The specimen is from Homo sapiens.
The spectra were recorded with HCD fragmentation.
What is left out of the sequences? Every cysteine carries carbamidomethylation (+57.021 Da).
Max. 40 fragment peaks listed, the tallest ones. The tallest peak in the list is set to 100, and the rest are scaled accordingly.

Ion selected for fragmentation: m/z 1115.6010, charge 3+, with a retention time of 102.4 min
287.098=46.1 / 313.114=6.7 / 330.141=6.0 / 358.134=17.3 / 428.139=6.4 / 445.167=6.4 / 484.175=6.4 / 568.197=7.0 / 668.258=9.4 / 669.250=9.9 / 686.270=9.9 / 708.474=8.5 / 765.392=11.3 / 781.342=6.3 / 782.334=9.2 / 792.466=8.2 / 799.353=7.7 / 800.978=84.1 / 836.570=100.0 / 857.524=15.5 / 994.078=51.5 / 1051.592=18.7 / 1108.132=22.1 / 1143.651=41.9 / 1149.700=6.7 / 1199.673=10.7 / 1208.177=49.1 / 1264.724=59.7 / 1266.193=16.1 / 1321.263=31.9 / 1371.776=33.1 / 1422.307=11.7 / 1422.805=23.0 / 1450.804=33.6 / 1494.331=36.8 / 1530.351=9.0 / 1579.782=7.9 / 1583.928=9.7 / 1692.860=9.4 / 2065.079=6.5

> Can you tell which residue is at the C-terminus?
L/I, that is, leucine or isoleucine.

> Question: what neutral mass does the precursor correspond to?
The expression (m/z − 1.00728) × 3 evaluates to 3343.781 Da.

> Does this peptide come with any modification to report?
No reportable modification.

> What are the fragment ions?
y6 708.474, y7 836.570, y10 1149.700, y14^2+ 800.978, y15^2+ 857.524, y17^2+ 994.078, y18^2+ 1051.592, y19^2+ 1108.132, y20^2+ 1143.651, y21^2+ 1208.177, y22^2+ 1264.724, y23^2+ 1321.263, y24^2+ 1371.776, y25^2+ 1422.307, y26^2+ 1450.804, y27^2+ 1494.331, b3 287.098, b4 358.134, b5 445.167, y14-17 1583.928, y14-17^2+ 792.466, b5-17 428.139, b6-18 484.175, b8-18 686.270, b9-18 799.353, a4 330.141, y25^2+ isotope 1422.805

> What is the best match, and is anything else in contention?
* DGNASGTTLLEALDCILPPTRPTDKPLRLPL: 99%